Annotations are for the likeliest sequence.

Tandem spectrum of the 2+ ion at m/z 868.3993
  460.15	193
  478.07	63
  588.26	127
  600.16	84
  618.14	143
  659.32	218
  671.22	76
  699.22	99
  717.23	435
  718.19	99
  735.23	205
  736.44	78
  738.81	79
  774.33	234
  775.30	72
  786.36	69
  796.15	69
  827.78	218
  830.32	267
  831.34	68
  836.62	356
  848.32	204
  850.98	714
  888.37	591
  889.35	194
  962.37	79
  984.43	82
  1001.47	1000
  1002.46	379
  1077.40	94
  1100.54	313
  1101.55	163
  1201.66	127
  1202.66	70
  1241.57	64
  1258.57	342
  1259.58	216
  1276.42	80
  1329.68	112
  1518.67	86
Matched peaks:
  588.26 y(5)
  659.32 y(6)
  774.33 y(7)
  888.37 y(8)
  1001.47 y(9)
  1100.54 y(10)
  1201.66 y(11)
  1258.57 y(12)
  1329.68 y(13)
  738.81 y(14)++
  796.15 y(15)++
  478.07 b(5)
  735.23 b(8)
  848.32 b(9)
  962.37 b(10)
  1077.40 b(11)
  1276.42 b(13)
  1518.67 b(15)
  984.43 y(9)-NH3
  1241.57 y(12)-NH3
  618.14 b(7)-H2O
  717.23 b(8)-H2O
  830.32 b(9)-H2O
  460.15 b(5)-H2O or y(4)
  718.19 b(8)-H2O isotope
  775.30 y(7) isotope
  889.35 y(8) isotope
  1002.46 y(9) isotope
  1101.55 y(10) isotope
  1202.66 y(11) isotope
  1259.58 y(12) isotope
Leading candidate: SGDM(+15.99)AGTVLNDAQNQAK (99%)
Elemental formula: C68H114N22O29S
Calculated monoisotopic mass: 1734.7843 Da
Share of listed intensity explained: 78%
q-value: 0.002
Source protein: Autoinducer 2-binding periplasmic protein LuxP (mglB, A0A5C9SV63)
Organism: Vibrio cholerae
Order not shown by the fragments: S1-G2, N14-Q15, A16-K17

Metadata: The specimen is from Vibrio cholerae. The study asks how the rhomboid-like protease rhombosortase (RssP) affects the release of GlyGly-CTERM proteins such as the serine protease VesB by Vibrio cholerae. Culture supernatants of wild type and an rssP::kan insertion mutant grown in LB were pooled from three experiments, separated by SDS-PAGE into ten gel segments and compared by spectral counting. Sample conditions: strain: N16961 (El Tor O1); material: culture supernatant; genotype: rssP::kan (rhombosortase VC1981 insertion mutant); medium: LB broth; fraction: gel segment 10. The digesting enzyme was trypsin. The instrument used was LTQ Orbitrap Velos. Fragments were measured at unit resolution, so match them within 0.5 m/z.